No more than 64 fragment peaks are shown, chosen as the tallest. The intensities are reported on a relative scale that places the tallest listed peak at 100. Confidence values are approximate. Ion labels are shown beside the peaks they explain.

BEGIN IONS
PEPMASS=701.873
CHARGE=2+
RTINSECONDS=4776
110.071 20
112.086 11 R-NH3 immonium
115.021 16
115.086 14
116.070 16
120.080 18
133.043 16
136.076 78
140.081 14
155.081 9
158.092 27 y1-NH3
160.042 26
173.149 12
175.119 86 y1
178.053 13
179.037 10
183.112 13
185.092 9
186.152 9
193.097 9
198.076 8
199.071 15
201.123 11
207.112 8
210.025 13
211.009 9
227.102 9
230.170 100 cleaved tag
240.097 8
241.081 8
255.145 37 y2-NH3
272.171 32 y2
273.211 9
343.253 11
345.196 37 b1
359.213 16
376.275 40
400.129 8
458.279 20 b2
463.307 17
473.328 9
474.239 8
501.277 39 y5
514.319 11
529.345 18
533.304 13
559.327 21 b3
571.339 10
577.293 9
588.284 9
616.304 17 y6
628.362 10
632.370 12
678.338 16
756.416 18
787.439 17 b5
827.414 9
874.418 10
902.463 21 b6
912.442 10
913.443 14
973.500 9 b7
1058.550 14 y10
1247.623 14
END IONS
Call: (tmt)-N(deam)ITLDDASAPR
Chance of being right: 99%
Chemical formula: C56[13C]4H100N15[15N]O22 | Intensity explained: 41% | Bonds covered: 8 of 10 | Precursor neutral mass: 1401.731 Da

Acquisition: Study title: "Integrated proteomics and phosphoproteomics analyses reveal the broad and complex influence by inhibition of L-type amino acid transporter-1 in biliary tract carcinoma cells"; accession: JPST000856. Species sampled: Homo sapiens. Sample conditions: strain: HuCCT1; material: biliary tract cancer cells; extract: whole proteome. Digestion was done with trypsin. Measurements were performed with Q Exactive as the instrument.